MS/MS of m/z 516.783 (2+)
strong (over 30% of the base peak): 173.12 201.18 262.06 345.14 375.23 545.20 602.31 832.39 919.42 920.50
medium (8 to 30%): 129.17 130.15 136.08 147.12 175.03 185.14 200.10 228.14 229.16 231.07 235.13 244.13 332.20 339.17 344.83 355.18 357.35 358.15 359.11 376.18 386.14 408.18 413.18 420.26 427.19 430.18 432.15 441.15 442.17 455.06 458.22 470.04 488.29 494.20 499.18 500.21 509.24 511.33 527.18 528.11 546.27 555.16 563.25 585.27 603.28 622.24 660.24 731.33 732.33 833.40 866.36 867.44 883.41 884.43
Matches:
* ISTENIIDK - very high, 99%
Mods: none
Formula: C44H77N11O17
Matched intensity: 51%
Cleavages seen: 8 of 8
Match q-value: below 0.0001
Order not fixed by the main ion series: none
Fragment assignments:
147.12  y1
173.12  a2
201.18  b2
244.13  y2-H2O
262.06  y2
375.23  y3
376.18  y3 13C
413.18  b4-H2O
488.29  y4
527.18  b5-H2O
545.20  b5
546.27  b5 13C
585.27  y5-NH3
602.31  y5
603.28  y5 13C
731.33  y6
832.39  y7
833.40  y7 13C
919.42  y8
920.50  y8 13C

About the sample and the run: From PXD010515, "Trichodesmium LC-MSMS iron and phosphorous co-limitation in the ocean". The sample was sourced from Trichodesmium erythraeum IMS101. Conditions of this sample: strain: IMS101. Digestion: trypsin. The data come from Orbitrap Fusion. MS2 resolution: low (0.5 m/z tolerance).